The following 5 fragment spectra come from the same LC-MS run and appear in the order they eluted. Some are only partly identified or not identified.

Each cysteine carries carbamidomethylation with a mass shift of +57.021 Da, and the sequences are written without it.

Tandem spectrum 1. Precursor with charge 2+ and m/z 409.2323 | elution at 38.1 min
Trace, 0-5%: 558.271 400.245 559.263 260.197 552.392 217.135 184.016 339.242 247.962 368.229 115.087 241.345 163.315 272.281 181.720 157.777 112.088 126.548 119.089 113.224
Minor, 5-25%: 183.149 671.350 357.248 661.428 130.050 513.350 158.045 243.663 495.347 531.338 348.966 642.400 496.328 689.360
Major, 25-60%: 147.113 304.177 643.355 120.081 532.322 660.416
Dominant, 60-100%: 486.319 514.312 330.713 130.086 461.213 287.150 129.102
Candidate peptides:
1. (+42.01)-DFRPLK - 0.99
Modifications: acetylation on the N-terminus
Order not shown by the fragments: none
Fragment annotation: imm. R-NH3 112.088; imm. F 120.081; y1-H2O+ 129.102; a1+ 130.050; y1-NH3+ 130.086; y1+ 147.113; b1+ 158.045; y2+ 260.197; internal-FR 304.177; y5++ 330.713; y3+ 357.248; b3+ 461.213; y4-NH3+ 496.328; y4+ 513.350; internal-FRPL 514.312; b4+ 558.271; a5+ 643.355; y5+ 660.416; b5+ 671.350

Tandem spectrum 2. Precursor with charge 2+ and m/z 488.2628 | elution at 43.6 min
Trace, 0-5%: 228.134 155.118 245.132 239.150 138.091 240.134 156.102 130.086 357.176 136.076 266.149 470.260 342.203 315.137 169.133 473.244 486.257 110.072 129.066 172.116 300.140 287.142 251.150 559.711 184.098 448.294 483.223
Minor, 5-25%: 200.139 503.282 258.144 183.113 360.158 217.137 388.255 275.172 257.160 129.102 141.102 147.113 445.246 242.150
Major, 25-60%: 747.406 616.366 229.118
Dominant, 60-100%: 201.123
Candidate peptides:
1. N(+0.98)LMIDIQK - 0.99
Modifications: deamidation on N1
Order not shown by the fragments: N1-L2
Fragment annotation: y1-H2O+ 129.102; y1-NH3+ 130.086; y1+ 147.113; a2+ 201.123; internal-LM-CO 217.137; b2+ 229.118; internal-IQ 242.150; internal-LM 245.132; y2-H2O+ 257.160; y2-NH3+ 258.144; y2+ 275.172; internal-IDI 342.203; internal-DIQ 357.176; b3+ 360.158; y3+ 388.255; a4+ 445.246; internal-IDIQ 470.260; b4+ 473.244; y4-NH3+ 486.257; y4+ 503.282; y5+ 616.366; y6+ 747.406

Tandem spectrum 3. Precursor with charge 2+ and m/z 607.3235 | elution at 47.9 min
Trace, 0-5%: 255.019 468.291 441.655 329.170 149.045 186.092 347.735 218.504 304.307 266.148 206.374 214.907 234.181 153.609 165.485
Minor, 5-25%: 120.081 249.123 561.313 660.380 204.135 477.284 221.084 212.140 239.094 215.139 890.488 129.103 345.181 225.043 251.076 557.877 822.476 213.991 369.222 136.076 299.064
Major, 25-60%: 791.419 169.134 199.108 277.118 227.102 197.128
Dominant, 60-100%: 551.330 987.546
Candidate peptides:
1. PQ(+0.98)PVMVTWVR - 0.99
Modifications: deamidation on Q2
Order not shown by the fragments: P1-Q2, T7-R10
Fragment annotation: a2+ 199.108; b2+ 227.102; y4+ 561.313; y5+ 660.380; y6+ 791.419; y7+ 890.488; y8+ 987.546

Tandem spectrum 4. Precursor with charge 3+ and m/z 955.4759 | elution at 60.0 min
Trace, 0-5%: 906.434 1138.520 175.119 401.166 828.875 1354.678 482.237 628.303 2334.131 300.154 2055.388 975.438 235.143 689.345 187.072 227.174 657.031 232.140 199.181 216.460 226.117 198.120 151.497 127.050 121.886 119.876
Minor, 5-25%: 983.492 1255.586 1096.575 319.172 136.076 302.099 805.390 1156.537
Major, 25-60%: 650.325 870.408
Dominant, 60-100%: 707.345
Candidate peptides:
1. DLYHYITSYVVDGEIIIYGPAYSGR - 0.70
2. DLYHYITSYVVDGQ(+0.98)IIIYGPAYSGR - 0.20
Fragment annotation (best match): imm. Y 136.076; y1+ 175.119; internal-GE 187.072; internal-II-CO 199.181; internal-GPA 226.117; internal-II 227.174; y2+ 232.140; internal-GEI 300.154; internal-DGE 302.099; y3+ 319.172; internal-VDGE 401.166; y4+ 482.237; b10++ 628.303; y6+ 650.325; y7-H2O+ 689.345; y7+ 707.345; b6+ 805.390; y8+ 870.408; b7+ 906.434; y9+ 983.492; y10+ 1096.575; b9-H2O+ 1138.520; b9+ 1156.537; b10+ 1255.586; b11+ 1354.678

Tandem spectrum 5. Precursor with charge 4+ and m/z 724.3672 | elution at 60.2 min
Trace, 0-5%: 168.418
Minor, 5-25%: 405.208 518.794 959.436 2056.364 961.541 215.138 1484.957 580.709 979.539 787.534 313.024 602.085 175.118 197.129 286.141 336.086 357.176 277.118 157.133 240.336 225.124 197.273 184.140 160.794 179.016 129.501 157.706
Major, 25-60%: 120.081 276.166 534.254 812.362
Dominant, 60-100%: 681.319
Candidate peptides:
1. ELPQERLLIADVAISASEFMFEETR - 0.90
Modifications: none
Order not shown by the fragments: E1-L8, I9-E18
Fragment annotation: imm. F 120.081; y1+ 175.118; a2+ 215.138; b2-H2O+ 225.124; y2+ 276.166; internal-EF 277.118; internal-ADV 286.141; internal-ADVA 357.176; y3+ 405.208; y4+ 534.254; y5+ 681.319; y6+ 812.362; y7+ 959.436; b8-H2O+ 961.541; b8+ 979.539

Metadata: This sample is of Homo sapiens origin. Protease used: trypsin. Fragment ions were generated by HCD.